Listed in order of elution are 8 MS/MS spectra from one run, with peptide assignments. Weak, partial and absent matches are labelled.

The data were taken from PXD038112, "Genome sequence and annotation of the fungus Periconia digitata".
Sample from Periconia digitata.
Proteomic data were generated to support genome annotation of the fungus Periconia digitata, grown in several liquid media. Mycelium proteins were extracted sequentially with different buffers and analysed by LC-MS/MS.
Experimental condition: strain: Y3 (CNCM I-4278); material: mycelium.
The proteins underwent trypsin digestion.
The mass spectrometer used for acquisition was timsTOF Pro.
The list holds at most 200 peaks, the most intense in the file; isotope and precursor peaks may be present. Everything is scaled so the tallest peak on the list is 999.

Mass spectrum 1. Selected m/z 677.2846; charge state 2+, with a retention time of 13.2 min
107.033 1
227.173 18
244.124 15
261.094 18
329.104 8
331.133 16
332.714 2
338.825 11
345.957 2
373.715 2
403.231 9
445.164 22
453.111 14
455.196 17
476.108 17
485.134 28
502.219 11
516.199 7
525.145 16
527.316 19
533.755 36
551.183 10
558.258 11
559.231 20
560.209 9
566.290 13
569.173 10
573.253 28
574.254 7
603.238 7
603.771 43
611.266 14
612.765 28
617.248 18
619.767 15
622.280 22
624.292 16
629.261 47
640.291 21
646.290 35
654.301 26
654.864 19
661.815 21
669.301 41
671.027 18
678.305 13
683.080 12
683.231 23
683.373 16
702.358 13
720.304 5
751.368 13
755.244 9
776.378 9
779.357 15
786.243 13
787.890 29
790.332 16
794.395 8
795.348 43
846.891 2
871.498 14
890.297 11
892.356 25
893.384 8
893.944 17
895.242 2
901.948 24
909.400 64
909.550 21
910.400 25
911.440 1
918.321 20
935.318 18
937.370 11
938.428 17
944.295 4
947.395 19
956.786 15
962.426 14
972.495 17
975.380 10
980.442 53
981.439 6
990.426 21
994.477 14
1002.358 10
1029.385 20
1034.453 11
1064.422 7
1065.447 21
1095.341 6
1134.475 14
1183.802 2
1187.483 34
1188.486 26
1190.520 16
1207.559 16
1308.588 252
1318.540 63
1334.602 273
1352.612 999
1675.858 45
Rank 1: DSGNANDNYIRD [fairly high]
Calculated mass: 1352.5593 Da
Precursor error: -3.4 ppm
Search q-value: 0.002
From protein: Hyaluronan/mRNA-binding protein domain-containing protein (PDIGIT_LOCUS6114, A0A9W4XIP1)
Position in protein: 62-73
What each peak is:
403.231,y3
566.290,y4
795.348,y6
909.400,y7
455.196,y7++
980.442,y8
619.767,y11++
445.164,b5
1064.422,b10
962.426,y8-H2O
1134.475,y10-NH3
910.400,y7 isotope
981.439,y8 isotope

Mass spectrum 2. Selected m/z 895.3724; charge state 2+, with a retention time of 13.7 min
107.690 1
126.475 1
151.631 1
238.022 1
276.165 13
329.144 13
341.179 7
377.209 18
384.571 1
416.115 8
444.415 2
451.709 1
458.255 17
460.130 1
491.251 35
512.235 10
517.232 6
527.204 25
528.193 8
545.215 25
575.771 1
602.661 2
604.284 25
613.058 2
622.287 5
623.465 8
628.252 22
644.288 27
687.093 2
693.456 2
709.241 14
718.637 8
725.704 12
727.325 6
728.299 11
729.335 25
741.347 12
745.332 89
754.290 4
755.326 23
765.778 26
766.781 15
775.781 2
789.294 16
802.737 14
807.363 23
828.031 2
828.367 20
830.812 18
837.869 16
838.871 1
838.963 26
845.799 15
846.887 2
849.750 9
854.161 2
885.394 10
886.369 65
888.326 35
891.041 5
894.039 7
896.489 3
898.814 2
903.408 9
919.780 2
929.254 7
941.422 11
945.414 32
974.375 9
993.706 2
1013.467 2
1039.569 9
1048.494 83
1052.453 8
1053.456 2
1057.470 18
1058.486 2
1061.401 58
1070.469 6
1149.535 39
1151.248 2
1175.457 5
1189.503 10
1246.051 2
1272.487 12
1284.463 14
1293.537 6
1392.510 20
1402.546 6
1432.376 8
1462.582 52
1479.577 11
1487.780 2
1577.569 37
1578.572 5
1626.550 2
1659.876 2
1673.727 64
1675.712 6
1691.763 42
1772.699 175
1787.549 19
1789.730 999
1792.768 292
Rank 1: IVDASENSS[+79.9663]GQMNTTR [low]; or IVDASENS[+79.9663]SGQMNTTR [very low]
From protein: Major facilitator superfamily (MFS) profile domain-containing protein (PDIGIT_LOCUS11142, A0A9W4UL78)
Position in protein: 21-36
What each peak is, assuming the first:
276.165,y2
377.209,y3
491.251,y4
622.287,y5
807.363,y7
974.375,y8
1061.401,y9
1175.457,y10
1462.582,y13
1577.569,y14
789.294,y14++
729.335,b7
604.284,y5-H2O
1293.537,y12-H3PO4
1479.577,y14-H3PO4
885.394,b9-H3PO4
1070.469,b11-H3PO4
886.369,prec-H2O++
1789.730,prec
1578.572,y14 isotope

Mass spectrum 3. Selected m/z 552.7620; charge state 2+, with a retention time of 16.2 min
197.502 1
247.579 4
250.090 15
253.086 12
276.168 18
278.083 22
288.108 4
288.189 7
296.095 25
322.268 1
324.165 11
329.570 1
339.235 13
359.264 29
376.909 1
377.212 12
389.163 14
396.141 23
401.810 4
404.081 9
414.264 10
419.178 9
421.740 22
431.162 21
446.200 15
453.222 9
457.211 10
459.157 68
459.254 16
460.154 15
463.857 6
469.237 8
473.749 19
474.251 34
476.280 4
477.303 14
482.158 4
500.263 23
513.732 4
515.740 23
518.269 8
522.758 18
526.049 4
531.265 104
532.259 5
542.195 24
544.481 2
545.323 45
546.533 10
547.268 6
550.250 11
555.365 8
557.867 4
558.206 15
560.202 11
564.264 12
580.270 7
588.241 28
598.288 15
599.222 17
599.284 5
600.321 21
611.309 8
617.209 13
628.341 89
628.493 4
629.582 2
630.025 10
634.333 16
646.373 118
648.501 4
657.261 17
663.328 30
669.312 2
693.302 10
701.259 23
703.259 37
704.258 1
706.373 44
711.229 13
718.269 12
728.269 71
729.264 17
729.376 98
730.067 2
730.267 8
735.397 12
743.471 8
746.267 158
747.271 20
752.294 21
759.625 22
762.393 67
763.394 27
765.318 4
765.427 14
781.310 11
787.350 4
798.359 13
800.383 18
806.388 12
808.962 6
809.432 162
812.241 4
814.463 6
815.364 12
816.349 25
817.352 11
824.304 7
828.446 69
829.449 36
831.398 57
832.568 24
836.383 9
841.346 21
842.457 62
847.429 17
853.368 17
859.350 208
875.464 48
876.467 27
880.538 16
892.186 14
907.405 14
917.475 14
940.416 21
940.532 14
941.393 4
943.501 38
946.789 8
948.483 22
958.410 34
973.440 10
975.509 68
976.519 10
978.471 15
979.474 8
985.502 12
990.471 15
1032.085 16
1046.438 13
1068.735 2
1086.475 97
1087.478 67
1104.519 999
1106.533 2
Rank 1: [+43.0058]-DHYTGELVK [fairly high]
Calculated mass: 1103.5247 Da
Precursor error: -13.8 ppm
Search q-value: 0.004
From protein: Peptidase A1 domain-containing protein (PDIGIT_LOCUS8039, A0A9W4UGL7)
Position in protein: 195-203
What each peak is:
359.264,y3
545.323,y5
646.373,y6
809.432,y7
473.749,y8++
296.095,b2
459.157,b3
560.202,b4
746.267,b6
859.350,b7
958.410,b8
278.083,b2-H2O
542.195,b4-H2O
841.346,b7-H2O
431.162,a3
718.269,a6
1104.519,prec
747.271,b6 isotope

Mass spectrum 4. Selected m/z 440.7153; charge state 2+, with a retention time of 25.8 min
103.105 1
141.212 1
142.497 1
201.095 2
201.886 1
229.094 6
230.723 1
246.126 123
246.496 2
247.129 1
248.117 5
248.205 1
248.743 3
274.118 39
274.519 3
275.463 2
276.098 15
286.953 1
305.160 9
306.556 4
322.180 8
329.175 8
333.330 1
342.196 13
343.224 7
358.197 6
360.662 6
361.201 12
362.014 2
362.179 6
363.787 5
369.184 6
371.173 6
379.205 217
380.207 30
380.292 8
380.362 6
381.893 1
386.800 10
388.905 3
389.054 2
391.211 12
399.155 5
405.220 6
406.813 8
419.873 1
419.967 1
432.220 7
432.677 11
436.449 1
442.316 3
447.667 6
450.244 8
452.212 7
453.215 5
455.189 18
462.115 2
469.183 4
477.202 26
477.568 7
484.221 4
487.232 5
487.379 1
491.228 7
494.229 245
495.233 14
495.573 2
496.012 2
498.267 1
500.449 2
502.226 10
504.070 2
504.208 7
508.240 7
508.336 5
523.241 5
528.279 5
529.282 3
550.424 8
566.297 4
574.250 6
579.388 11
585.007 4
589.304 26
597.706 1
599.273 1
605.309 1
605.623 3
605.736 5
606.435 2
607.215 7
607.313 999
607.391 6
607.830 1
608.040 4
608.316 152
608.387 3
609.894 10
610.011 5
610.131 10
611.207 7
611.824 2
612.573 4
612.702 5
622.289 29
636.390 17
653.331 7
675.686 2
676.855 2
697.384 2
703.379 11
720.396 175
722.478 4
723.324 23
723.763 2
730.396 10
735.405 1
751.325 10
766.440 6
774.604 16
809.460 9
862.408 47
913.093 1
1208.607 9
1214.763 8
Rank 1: C[+57.0215]IIDGFR [high]
Calculated mass: 879.4273 Da
Precursor error: -12.7 ppm
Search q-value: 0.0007
From protein: Uncharacterized protein (PDIGIT_LOCUS7225, A0A9W4UDG2)
Position in protein: 232-238
What each peak is:
322.180,y2
379.205,y3
494.229,y4
607.313,y5
720.396,y6
274.118,b2
502.226,b4
305.160,y2-NH3
362.179,y3-NH3
477.202,y4-NH3
589.304,y5-H2O
484.221,b4-H2O
246.126,a2
342.196,internal-IID
247.129,a2 isotope
380.207,y3 isotope
495.233,y4 isotope

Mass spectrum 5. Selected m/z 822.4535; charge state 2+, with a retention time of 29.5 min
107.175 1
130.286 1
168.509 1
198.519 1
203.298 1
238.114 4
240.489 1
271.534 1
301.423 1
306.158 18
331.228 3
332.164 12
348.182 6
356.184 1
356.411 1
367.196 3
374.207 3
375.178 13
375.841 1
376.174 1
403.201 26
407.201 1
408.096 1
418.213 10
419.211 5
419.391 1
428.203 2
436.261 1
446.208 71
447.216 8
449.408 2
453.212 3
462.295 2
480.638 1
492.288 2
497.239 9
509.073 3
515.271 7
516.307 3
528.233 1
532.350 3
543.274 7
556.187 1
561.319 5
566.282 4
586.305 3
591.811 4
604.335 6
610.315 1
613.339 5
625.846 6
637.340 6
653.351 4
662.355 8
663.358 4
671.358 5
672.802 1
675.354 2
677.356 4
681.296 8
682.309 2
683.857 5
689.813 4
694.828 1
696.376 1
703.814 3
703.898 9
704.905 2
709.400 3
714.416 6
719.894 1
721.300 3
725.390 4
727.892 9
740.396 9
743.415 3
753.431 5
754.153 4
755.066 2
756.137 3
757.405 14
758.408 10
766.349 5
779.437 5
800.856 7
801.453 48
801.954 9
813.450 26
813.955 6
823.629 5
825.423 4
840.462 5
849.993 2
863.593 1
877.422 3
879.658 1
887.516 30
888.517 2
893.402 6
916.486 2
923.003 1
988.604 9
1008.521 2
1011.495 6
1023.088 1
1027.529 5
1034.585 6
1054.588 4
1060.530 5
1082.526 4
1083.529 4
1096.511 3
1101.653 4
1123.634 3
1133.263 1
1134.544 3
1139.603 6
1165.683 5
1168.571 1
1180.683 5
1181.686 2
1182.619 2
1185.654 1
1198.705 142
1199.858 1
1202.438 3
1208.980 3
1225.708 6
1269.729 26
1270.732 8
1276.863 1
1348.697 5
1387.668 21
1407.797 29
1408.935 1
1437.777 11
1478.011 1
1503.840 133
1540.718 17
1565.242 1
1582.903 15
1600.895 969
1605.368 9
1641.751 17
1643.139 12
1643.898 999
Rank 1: [+43.0058]-PPHAPLTPSQITTIK [very low]
What each peak is:
462.295,y4
887.516,y8
1101.653,y10
1198.705,y11
1269.729,y12
703.898,y13++
1503.840,y14
238.114,b2
375.178,b3
446.208,b4
543.274,b5
757.405,b7
1182.619,b11
591.811,b11++
1180.683,y11-H2O
743.415,y14-H2O++
428.203,b4-H2O
683.857,b13-H2O++
740.396,b14-H2O++
515.271,a5
813.450,prec-H2O++
1643.898,prec
758.408,b7 isotope
813.955,prec-H2O++ isotope
888.517,y8 isotope
1181.686,y11-H2O isotope
1270.732,y12 isotope

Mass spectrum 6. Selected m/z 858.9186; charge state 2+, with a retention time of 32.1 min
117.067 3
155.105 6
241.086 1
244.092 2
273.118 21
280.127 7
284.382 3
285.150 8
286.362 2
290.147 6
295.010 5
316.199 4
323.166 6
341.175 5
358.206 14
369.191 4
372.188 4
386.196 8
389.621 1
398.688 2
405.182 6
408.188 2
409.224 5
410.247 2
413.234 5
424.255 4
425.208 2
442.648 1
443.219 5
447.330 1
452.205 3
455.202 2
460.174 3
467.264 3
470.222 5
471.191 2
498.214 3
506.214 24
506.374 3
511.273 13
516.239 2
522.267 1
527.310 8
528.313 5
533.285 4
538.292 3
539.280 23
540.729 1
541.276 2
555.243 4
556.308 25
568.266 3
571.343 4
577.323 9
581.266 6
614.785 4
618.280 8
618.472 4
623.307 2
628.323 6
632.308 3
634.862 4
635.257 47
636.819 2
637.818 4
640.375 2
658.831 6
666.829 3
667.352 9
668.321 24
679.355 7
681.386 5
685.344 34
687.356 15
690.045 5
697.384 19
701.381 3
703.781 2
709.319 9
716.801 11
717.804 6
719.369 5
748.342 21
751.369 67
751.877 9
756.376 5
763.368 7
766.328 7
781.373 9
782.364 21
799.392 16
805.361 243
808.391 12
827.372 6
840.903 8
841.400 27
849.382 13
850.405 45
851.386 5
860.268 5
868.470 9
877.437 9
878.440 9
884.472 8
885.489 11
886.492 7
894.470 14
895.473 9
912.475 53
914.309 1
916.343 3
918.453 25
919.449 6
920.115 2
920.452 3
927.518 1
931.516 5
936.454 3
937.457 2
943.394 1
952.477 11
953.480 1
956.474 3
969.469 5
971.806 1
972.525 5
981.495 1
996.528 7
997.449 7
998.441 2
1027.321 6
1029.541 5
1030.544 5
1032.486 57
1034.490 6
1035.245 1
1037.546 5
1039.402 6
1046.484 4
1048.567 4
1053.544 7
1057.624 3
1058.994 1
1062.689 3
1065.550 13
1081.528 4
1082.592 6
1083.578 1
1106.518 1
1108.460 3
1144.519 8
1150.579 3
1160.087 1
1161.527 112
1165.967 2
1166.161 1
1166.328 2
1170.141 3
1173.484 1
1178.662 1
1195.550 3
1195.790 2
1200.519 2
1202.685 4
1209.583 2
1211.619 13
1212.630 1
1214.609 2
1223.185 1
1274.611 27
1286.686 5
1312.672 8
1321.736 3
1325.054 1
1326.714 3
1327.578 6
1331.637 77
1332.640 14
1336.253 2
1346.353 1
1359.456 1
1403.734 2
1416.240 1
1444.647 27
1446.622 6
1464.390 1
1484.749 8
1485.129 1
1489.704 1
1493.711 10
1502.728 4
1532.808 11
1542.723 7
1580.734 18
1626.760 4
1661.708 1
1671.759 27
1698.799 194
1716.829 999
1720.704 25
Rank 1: TNGLGLENIGLETDDR [high]
Calculated mass: 1715.8326 Da
Precursor error: -5.8 ppm
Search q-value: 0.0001
From protein: Dihydrolipoyl dehydrogenase (PDIGIT_LOCUS8031, A0A9W4XRK9)
Position in protein: 321-336
What each peak is:
290.147,y2
506.214,y4
635.257,y5
748.342,y6
805.361,y7
918.453,y8
1032.486,y9
1161.527,y10
581.266,y10++
1274.611,y11
637.818,y11++
1331.637,y12
751.369,y14++
808.391,y15++
273.118,b3
386.196,b4
443.219,b5
556.308,b6
685.344,b7
799.392,b8
912.475,b9
1082.592,b11
1211.619,b12
1312.672,b13
1542.723,b15
1144.519,y10-NH3
425.208,b5-H2O
538.292,b6-H2O
539.280,b6-NH3
668.321,b7-NH3
781.373,b8-H2O
782.364,b8-NH3
894.470,b9-H2O
952.477,b10-NH3
1065.550,b11-NH3
358.206,a4
528.313,a6
884.472,a9
850.405,prec-NH3++
1716.829,prec
244.092,internal-EN
413.234,internal-LGLE
751.877,y14++ isotope
895.473,b9-H2O isotope
919.449,y8 isotope
920.452,y8 2nd isotope
953.480,b10-NH3 isotope
1212.630,b12 isotope
1332.640,y12 isotope

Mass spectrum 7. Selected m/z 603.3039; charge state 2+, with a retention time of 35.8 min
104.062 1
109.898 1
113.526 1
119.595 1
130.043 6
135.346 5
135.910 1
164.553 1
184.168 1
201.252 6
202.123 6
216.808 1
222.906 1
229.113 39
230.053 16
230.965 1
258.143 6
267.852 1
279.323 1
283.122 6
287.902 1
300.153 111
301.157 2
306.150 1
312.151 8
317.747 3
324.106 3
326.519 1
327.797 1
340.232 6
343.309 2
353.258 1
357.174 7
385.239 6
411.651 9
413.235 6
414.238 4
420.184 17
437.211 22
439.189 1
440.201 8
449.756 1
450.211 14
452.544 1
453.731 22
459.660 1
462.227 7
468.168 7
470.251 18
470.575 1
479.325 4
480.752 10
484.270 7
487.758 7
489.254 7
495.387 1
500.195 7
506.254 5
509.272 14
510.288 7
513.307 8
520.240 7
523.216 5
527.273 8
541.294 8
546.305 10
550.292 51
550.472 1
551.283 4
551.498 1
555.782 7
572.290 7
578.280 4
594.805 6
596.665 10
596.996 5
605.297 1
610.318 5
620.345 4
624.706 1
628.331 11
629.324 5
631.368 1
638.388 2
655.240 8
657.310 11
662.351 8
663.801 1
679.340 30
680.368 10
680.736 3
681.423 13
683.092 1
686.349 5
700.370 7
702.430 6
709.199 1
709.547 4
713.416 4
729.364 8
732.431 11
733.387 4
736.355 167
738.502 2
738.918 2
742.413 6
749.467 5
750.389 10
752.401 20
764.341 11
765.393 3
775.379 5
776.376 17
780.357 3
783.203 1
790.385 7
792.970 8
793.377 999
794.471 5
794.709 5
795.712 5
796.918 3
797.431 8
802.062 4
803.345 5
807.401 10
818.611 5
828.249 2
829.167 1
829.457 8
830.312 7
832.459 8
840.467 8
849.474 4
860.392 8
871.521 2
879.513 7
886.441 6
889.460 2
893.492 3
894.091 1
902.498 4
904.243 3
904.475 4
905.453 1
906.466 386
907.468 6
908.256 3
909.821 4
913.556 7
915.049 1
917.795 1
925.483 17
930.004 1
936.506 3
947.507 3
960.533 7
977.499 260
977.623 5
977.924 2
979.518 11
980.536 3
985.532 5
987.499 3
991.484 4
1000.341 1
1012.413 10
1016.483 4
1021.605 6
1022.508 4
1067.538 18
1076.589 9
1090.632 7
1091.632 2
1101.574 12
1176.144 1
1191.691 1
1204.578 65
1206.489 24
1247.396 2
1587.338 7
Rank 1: DLALGGELFDR [high]
Calculated mass: 1204.6088 Da
Precursor error: -12.9 ppm
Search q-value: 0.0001
From protein: Protein kinase domain-containing protein (PDIGIT_LOCUS12050, A0A9W4XNX8)
Position in protein: 101-111
What each peak is:
437.211,y3
550.292,y4
679.340,y5
736.355,y6
793.377,y7
906.466,y8
453.731,y8++
977.499,y9
489.254,y9++
229.113,b2
300.153,b3
413.235,b4
470.251,b5
527.273,b6
420.184,y3-NH3
509.272,b6-H2O
385.239,a4
357.174,internal-LGGE
301.157,b3 isotope
907.468,y8 isotope

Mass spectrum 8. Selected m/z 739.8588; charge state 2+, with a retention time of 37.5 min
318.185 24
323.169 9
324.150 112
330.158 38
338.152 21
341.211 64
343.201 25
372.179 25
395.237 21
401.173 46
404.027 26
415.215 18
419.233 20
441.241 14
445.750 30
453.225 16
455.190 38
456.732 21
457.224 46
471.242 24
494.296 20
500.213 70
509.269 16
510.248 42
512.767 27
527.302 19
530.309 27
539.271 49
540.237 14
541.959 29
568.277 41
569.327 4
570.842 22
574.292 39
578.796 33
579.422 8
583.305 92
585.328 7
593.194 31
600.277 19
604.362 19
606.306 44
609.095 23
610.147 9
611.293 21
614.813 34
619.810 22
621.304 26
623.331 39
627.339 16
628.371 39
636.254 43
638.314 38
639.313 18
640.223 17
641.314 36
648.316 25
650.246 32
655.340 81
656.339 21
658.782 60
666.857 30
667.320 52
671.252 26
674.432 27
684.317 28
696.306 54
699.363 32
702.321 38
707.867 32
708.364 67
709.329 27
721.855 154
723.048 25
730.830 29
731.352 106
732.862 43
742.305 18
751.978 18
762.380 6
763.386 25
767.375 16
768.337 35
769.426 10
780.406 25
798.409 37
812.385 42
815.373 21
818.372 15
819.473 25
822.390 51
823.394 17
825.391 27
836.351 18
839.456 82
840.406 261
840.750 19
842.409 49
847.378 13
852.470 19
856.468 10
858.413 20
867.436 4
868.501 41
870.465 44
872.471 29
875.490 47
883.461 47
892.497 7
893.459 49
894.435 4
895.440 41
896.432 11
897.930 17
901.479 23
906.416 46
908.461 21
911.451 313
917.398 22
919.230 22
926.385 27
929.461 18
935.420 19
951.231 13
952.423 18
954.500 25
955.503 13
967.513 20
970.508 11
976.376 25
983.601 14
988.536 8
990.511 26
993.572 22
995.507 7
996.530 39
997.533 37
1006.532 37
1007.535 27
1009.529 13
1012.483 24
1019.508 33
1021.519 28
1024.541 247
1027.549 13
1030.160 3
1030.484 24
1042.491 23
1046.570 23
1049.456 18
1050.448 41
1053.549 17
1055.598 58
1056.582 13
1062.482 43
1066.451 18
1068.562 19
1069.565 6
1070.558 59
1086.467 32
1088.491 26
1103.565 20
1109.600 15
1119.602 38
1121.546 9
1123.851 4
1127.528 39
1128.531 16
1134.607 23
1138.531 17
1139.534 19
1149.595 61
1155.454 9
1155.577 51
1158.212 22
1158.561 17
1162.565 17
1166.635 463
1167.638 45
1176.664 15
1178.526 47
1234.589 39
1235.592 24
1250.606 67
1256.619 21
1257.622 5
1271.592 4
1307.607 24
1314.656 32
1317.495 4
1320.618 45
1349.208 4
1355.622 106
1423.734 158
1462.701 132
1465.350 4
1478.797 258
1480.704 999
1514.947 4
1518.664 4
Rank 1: QVIANEGAGALMTGF [low]
What each peak is:
324.150,y3
455.190,y4
568.277,y5
767.375,y8
1138.531,y12
341.211,b3
655.340,b6
840.406,b9
911.451,b10
1024.541,b11
1155.577,b12
1256.619,b13
621.304,y6-H2O
935.420,y10-H2O
1049.456,y11-H2O
1050.448,y11-NH3
1234.589,y13-NH3
509.269,b5-NH3
638.314,b6-NH3
822.390,b9-H2O
893.459,b10-H2O
894.435,b10-NH3
1006.532,b11-H2O
627.339,a6
883.461,a10
731.352,prec-NH3++
639.313,b6-NH3 isotope
656.339,b6 isotope
823.394,b9-H2O isotope
1007.535,b11-H2O isotope
1139.534,y12 isotope
1235.592,y13-NH3 isotope
1257.622,b13 isotope